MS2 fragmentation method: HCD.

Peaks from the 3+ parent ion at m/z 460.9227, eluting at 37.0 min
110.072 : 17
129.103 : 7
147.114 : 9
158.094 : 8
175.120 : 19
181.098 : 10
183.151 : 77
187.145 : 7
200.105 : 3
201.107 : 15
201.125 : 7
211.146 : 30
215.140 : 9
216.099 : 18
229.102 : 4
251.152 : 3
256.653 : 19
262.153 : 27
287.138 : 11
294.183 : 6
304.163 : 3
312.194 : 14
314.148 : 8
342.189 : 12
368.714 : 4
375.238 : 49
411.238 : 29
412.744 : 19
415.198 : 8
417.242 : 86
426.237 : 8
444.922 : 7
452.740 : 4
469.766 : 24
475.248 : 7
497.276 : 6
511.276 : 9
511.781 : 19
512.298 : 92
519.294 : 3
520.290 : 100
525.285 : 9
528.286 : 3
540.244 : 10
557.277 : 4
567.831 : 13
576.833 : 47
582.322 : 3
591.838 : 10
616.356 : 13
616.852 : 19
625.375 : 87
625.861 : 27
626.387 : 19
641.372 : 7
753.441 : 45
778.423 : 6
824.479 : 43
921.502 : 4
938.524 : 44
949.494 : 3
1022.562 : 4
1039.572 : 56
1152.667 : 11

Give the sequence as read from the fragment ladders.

Charge 3+ and m/z 460.9227 put the neutral mass of the precursor at 1379.746 Da.

y ladder, read from the C-terminal end, beginning with water plus a proton (19.018):
y1 175.120: +156.102 = R
y2 262.153: +87.033 = S
y3 375.238: +113.085 = L/I
y4 512.298: +137.060 = H
y6 753.441: +241.143 = a gap, perhaps L/I + Q
y7 824.479: +71.038 = A
y8 938.524: +114.045 = N
y9 1039.572: +101.048 = T
y10 1152.667: +113.095 = L/I
End of the y ladder to MH+: 228.09 = a gap, perhaps M + P, or N + N

b series, read from the N-terminus, starting from a proton (1.007):
b2 229.102: +228.095 = a gap, perhaps D + L/I, or E + V, or M + P, or N + N
b3 342.189: +113.087 = L/I
b5 557.277: +215.088 = a gap, perhaps N + T, or Q + S

Sequence with mass gaps: [228.095]LTNA[241.143]HLSR. Read L as L or I.

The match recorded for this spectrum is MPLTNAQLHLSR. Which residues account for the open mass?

228.095: MP, 228.093 by calculation
241.143: QL, 241.143 by calculation
Its calculated mass is 1379.734 Da, and the precursor gives 1379.746.

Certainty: secure, 99%
Matched peaks: immonium H at 110.072, y1-NH3 at 158.094, y1 at 175.120, internal-PL-CO at 183.151, internal-LT-CO at 187.145, internal-AQ at 200.105, a2 at 201.107, internal-LS at 201.125, internal-PL at 211.146, internal-LT at 215.140, internal-TN at 216.099, b2 at 229.102, internal-LH at 251.152, y4 2+ at 256.653, y2 at 262.153, internal-TNA at 287.138, internal-PLT-H2O at 294.183, internal-PLT at 312.194, internal-NAQ at 314.148, b3 at 342.189, y6-NH3 2+ at 368.714, y3 at 375.238, y7 2+ at 412.744, internal-TNAQ at 415.198, y11 3+ at 417.242, internal-PLTN at 426.237, y8 2+ at 469.766, internal-PLTNA at 497.276, y9-NH3 2+ at 511.781, y4 at 512.298, y9 2+ at 520.290, b5 at 557.277, y10-H2O 2+ at 567.831, y10 2+ at 576.833, y11-H2O 2+ at 616.356, y11-NH3 2+ at 616.852, y6 at 753.441, y7 at 824.479, y8-NH3 at 921.502, y8 at 938.524, y9 at 1039.572, y10 at 1152.667